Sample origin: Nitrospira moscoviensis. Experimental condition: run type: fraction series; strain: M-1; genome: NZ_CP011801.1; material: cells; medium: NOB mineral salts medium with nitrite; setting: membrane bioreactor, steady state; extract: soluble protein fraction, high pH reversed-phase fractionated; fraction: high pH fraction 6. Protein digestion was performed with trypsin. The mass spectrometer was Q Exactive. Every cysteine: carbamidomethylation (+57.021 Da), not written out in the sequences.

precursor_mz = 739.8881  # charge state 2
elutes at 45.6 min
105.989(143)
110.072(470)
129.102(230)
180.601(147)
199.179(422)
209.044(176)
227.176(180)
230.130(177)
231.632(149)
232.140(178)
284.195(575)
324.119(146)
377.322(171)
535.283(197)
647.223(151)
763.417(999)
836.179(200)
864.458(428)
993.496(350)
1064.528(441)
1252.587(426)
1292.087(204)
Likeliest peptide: LIGMAETPPSLHGR
Estimated probability: 0.99
Molecular formula: C64H107N19O19S
Theoretical neutral mass: 1477.7711 Da
Intensity explained: 68%
Bonds covered: 7 of 13
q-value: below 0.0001
From protein: CHASE3 domain-containing protein (NITMOv2_4532, A0A0K2GJ01)
Taxon: Nitrospira moscoviensis
Neutral mass: 1477.762 Da
Assigned peaks:
ion	m/z
y2+	232.140
y7+	763.417
y8+	864.458
y9+	993.496
y10+	1064.528
y12+	1252.587
b2+	227.176
b3+	284.195
a2+	199.179
imm. H	110.072